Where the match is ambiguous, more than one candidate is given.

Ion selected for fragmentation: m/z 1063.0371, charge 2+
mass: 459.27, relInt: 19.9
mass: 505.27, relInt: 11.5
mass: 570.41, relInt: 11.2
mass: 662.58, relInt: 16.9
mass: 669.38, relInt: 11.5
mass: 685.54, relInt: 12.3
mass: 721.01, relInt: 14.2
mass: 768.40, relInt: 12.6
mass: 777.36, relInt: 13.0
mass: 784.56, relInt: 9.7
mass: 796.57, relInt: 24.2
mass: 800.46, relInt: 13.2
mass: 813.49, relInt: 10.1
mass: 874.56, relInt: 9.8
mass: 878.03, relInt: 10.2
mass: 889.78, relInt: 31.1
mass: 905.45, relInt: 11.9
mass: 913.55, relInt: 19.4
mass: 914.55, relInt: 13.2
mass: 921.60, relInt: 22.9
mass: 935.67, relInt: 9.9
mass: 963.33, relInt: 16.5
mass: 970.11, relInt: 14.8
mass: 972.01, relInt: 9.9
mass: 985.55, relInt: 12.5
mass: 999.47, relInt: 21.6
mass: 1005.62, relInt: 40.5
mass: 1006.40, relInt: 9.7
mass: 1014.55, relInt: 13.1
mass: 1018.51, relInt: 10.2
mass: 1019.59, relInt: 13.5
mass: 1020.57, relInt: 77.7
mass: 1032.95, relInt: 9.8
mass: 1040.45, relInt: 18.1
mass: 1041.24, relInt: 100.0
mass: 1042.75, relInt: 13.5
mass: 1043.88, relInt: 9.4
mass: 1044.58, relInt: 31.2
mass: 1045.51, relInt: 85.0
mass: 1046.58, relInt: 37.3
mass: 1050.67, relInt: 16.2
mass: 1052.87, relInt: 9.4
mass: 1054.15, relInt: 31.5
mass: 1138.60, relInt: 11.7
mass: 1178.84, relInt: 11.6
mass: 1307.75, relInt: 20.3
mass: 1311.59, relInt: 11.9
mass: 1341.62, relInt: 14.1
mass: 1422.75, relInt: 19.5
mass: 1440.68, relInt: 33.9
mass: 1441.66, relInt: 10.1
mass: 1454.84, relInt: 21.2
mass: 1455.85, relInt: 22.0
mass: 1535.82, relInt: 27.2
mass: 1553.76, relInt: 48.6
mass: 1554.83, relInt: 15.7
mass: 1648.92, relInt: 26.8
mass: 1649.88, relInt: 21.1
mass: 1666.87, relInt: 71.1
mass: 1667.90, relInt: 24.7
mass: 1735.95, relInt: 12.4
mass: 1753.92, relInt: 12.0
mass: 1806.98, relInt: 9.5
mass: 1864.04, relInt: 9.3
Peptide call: EAFGEGGGIEQHEVIISAGKP
P(correct): 0.99
PTMs: none
Error: +5.1 ppm
Intensity explained: 47%
Bonds covered: 11 of 20
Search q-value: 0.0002
Organism: Acidithiobacillus caldus
Order taken from the database: E1-F3, G4-E5, G6-I9, E10-Q11, A18-K20
Marked peaks:
b16	1666.87
b15	1553.76
b20^2	1005.62
b14	1440.68
parent-18^2	1054.15
y18^2	889.78
b15-18	1535.82
b16-18	1648.92
b16 iso1	1667.90
y16^2	796.57
b16-18 iso1	1649.88
y12	1307.75
y5	459.27
b14-18	1422.75
y9	913.55
y10	1050.67
b15 iso1	1554.83
b14^2	721.01
b13	1341.62
b9-18	800.46
y9 iso1	914.55
b15^2	777.36
y15^2 or b15-18^2	768.40
b17-18	1735.95
y7	685.54
b17	1753.92
b14 iso1	1441.66
y8	784.56
b18-18	1806.98

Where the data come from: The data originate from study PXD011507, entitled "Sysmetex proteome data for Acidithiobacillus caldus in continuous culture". Sample: Acidithiobacillus caldus. The sample: strain: DSM 8584; genome: GCF_000175575.2; setting: axenic continuous culture, 38 °C; medium: Mackintosh basal salt medium with 5 mM potassium tetrathionate, pH 2.0. Digestion was done with trypsin. Fragmentation was carried out by CID, with LTQ Orbitrap Elite as the instrument. Fragments were measured at unit resolution, so match them within 0.5 m/z.